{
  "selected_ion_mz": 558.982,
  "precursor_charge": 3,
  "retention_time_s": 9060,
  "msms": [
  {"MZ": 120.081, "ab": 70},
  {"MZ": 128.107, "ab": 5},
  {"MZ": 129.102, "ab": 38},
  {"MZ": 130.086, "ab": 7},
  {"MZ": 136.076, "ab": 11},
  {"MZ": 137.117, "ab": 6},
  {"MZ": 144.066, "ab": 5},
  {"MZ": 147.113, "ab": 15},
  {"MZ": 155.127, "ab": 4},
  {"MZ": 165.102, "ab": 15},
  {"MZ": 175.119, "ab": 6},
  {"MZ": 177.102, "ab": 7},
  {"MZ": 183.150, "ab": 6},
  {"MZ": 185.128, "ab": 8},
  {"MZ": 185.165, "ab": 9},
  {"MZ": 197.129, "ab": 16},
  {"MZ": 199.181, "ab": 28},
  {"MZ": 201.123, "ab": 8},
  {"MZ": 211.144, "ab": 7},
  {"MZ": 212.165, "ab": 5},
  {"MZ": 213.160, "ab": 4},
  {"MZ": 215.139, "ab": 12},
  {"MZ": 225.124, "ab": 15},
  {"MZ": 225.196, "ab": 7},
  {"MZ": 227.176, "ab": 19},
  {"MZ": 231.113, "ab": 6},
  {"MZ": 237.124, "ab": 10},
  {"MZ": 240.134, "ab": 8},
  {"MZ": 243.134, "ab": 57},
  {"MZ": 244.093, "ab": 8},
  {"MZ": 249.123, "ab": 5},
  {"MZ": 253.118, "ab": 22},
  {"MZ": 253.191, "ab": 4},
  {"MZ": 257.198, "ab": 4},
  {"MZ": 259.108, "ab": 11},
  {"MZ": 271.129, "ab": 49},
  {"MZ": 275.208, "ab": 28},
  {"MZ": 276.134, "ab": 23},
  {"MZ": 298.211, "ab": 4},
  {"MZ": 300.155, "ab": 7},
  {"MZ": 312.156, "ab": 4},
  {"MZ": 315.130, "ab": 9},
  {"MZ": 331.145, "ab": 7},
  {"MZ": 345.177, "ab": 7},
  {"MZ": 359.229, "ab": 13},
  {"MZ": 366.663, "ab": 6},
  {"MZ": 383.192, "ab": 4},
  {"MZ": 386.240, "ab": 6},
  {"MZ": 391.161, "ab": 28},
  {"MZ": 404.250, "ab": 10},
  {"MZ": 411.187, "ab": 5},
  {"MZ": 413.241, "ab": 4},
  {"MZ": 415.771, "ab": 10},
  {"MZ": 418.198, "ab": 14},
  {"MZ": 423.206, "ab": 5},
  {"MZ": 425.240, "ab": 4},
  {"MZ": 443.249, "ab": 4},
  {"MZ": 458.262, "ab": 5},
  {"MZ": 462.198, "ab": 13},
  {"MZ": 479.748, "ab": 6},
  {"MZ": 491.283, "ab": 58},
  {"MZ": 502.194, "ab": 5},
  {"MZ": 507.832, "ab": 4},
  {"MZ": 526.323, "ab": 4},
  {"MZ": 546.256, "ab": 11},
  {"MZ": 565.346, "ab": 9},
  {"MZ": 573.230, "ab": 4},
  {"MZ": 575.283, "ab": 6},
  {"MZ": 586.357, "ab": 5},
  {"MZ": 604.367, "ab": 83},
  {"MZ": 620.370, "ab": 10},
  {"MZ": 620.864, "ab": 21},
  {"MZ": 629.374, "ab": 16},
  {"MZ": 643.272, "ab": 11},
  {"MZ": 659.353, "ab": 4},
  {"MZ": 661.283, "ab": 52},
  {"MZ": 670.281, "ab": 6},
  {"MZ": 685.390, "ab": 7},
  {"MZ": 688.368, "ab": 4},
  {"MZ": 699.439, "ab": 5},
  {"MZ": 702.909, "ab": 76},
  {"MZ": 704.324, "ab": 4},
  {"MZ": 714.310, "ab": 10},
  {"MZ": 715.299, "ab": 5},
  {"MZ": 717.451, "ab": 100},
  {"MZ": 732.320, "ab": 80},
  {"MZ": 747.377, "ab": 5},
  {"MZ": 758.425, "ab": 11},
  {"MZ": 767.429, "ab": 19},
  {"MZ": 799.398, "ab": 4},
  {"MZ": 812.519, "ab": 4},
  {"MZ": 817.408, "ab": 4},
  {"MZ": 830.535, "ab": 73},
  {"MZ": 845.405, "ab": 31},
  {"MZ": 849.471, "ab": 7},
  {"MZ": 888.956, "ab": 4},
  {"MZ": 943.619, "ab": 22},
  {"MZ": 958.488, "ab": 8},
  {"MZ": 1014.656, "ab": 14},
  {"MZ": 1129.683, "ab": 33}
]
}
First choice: [+42.0106]-VEFQDALLLLSEKK - 0.80; none of these - 0.20
Neutral mass: 1673.924 Da
Ions assigned: 120.081 immonium F, 129.102 y1-H2O+, 130.086 y1-NH3+, 147.113 y1+, 185.128 internal-AL, 199.181 internal-LL-CO, 201.123 internal-LS, 227.176 internal-LL, 243.134 a2+, 244.093 internal-QD, 253.118 b2-H2O+, 257.198 y2-H2O+, 271.129 b2+, 275.208 y2+, 276.134 internal-FQ, 298.211 internal-ALL, 300.155 internal-DAL, 315.130 internal-QDA, 345.177 internal-SEK, 359.229 y6++, 386.240 y3-H2O+, 391.161 internal-FQD, 404.250 y3+, 413.241 internal-DALL, 415.771 y7++, 418.198 b3+, 443.249 internal-LLSE, 458.262 internal-LSEK, 462.198 internal-FQDA, 491.283 y4+, 507.832 y9++, 546.256 b4+, 565.346 y10++, 586.357 y5-H2O+, 604.367 y5+, 620.370 y11-H2O++, 620.864 y11-NH3++, 629.374 y11++, 643.272 b5-H2O+, 661.283 b5+, 699.439 y6-H2O+, 702.909 y12++, 704.324 a6+, 714.310 b6-H2O+, 715.299 b6-NH3+, 717.451 y6+, 732.320 b6+, 758.425 y13-H2O++, 767.429 y13++, 812.519 y7-H2O+, 817.408 a7+, 830.535 y7+, 845.405 b7+, 943.619 y8+, 958.488 b8+, 1014.656 y9+, 1129.683 y10+

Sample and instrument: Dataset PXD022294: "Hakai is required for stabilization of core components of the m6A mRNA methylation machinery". The sample originates from Drosophila melanogaster. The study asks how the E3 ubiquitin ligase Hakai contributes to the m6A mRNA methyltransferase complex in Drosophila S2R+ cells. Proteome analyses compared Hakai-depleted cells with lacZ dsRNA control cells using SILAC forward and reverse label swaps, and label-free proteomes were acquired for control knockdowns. Recorded for this sample: strain: S2R+; material: cells; silac mix: Hakai knockdown (heavy) vs lacZ control knockdown (light), forward. Cleaved with trypsin. Note that the data were acquired on Q Exactive Plus with HCD fragmentation.